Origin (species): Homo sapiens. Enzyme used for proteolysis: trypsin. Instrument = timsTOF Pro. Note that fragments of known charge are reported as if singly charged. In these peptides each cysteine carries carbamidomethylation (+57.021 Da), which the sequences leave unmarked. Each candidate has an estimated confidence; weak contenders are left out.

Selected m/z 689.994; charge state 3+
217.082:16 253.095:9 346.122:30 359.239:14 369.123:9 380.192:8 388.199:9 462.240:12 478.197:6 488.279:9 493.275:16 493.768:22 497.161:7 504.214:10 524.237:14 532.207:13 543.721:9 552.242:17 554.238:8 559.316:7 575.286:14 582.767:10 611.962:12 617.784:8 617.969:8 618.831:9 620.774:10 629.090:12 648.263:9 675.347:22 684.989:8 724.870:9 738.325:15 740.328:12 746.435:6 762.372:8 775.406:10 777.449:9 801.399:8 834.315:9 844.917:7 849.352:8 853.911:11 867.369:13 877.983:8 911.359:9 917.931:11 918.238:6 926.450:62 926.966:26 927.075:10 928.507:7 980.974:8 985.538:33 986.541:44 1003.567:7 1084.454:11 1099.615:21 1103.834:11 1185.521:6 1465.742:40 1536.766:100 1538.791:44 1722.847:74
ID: SEEWADN(+0.98)HLPLTDAELAR (0.55)
Measured neutral mass: 2066.960 Da
Matched peaks:
ion	m/z
y3	359.239
y4	488.279
y5	559.316
y7	775.406
y7^2+	388.199
y9	985.538
y9^2+	493.275
y13	1465.742
y14	1536.766
y15	1722.847
y16^2+	926.450
y16^3+	617.969
b2	217.082
b3	346.122
b4	532.207
y16-NH3^2+	917.931
internal N(+0.98)H	253.095